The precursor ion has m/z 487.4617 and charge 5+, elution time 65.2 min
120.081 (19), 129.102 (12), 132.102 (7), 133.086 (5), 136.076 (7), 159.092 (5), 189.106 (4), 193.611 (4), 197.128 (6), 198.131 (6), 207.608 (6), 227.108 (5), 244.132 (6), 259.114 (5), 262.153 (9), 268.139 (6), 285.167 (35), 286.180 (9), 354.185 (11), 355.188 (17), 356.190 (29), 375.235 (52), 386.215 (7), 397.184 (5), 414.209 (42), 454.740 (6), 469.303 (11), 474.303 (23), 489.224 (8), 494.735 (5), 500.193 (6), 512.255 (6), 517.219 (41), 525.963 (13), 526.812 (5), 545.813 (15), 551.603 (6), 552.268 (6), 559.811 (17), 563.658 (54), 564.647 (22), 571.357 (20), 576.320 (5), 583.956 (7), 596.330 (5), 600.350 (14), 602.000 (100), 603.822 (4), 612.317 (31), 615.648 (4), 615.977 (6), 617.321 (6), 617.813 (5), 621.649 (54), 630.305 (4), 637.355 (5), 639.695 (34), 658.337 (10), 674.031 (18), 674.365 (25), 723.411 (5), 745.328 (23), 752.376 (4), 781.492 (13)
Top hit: RQECLDSRFVFDRPLPVSRL, probability 99%
PTMs: none; Formula: C107H173N33O30S; Error: -1.1 ppm; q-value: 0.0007; From protein: Proteasome subunit alpha type-1 (PSMA1, P25786); Protein positions: 89-108; Organism: Homo sapiens
What each peak is: 132.102: y1 +L | 375.235: y3 +SR | 474.303: y4 +V | 571.357: y5 +P | 286.180: y5++ | 781.492: y7 +PL | 469.303: y8++ +R | 526.812: y9++ +D | 600.350: y10++ +F | 723.411: y12++ +FV | 563.658: y14+++ +SR | 602.000: y15+++ +D | 639.695: y16+++ +L | 674.031: y17+++ +C | 285.167: b2 +RQ | 414.209: b3 +E | 207.608: b3++ | 517.219: b4 +C | 259.114: b4++ | 630.305: b5 +L | 745.328: b6 +D | 494.735: b8++ +SR | 551.603: b13+++ | 583.956: b14+++ +P | 621.649: b15+++ +L | 268.139: b2-NH3 | 397.184: b3-NH3 | 500.193: b4-NH3 | 386.215: a3 | 489.224: a4 | 197.128: int(PV) | 120.081: imm F | 674.365: y17+++ isotope

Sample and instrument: The study's record names Escherichia coli and Homo sapiens. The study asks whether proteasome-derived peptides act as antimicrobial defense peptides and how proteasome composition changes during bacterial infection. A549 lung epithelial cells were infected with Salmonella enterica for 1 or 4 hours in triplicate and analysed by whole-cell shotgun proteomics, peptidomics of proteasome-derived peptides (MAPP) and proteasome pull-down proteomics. The sample: strain: A549; material: cells. The workflow contained no protease digestion step. The instrument in this experiment was Orbitrap Exploris 480; ions were fragmented by HCD.